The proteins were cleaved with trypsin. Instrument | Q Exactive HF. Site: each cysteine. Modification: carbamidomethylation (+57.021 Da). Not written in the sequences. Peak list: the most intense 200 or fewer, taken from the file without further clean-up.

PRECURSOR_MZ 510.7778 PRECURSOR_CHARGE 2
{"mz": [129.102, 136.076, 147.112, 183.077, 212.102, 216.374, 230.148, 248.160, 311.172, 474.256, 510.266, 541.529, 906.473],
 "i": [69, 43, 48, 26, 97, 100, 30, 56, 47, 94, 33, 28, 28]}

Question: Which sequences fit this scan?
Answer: PNVVHPETK (very high, 99%)

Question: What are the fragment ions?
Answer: 212.102: b2; 474.256: y4; 129.102: y1-H2O; 248.160: y2; 147.112: y1; 311.172: b3; 230.148: y2-H2O; 906.473: y8-NH3

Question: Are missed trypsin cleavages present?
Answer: Missed sites: 0.